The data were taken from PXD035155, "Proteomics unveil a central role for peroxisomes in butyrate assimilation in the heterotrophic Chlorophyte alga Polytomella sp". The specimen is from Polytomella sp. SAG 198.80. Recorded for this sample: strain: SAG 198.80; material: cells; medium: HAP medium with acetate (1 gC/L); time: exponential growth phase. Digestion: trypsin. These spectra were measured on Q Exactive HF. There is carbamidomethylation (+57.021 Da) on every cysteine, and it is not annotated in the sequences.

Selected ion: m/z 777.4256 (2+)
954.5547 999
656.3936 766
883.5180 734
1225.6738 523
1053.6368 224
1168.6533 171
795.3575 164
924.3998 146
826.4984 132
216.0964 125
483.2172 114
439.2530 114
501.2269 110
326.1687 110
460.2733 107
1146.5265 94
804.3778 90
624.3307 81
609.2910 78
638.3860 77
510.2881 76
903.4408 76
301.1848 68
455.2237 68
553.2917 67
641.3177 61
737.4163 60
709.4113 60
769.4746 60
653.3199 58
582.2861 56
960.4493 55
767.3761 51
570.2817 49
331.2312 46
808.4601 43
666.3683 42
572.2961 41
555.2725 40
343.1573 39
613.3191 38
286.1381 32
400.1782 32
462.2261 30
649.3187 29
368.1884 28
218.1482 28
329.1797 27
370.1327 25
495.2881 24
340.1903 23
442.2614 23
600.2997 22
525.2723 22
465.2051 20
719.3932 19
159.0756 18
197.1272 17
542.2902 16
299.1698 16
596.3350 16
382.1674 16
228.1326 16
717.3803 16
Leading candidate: TGGLGDVAGGLPVELAK, 99%
PTMs: none; Calculated monoisotopic mass: 1552.8461 Da; Error: -6.1 ppm; Backbone bonds with an ion: 13 of 16; From protein: Starch synthase, chloroplastic/amyloplastic (PPAR00522_LOCUS4721, A0A7S0USV1); Measured neutral mass: 1552.837 Da; Residues the ladder does not order: T1-G2, P12-V13, A16-K17
Ion assignments:
| m/z | ion |
|---|---|
| 954.5547 | y10 |
| 656.3936 | y6 |
| 883.5180 | y9 |
| 1225.6738 | y13 |
| 1168.6533 | y12 |
| 826.4984 | y8 |
| 216.0964 | b3 |
| 483.2172 | b6-H2O |
| 439.2530 | int LPVE |
| 501.2269 | b6 |
| 326.1687 | int PVE |
| 460.2733 | y4 |
| 638.3860 | y6-H2O |
| 510.2881 | int PVELA |
| 301.1848 | a4 |
| 769.4746 | y7 |
| 653.3199 | b8-H2O |
| 582.2861 | b7-H2O |
| 331.2312 | y3 |
| 572.2961 | a7 |
| 343.1573 | int GLGD |
| 286.1381 | int LGD |
| 368.1884 | b5-H2O |
| 218.1482 | y2 |
| 329.1797 | b4 |
| 442.2614 | y9^2 |
| 600.2997 | b7 |
| 159.0756 | b2 |
| 197.1272 | int PV |
| 299.1698 | int AGGL |
| 228.1326 | int GGL |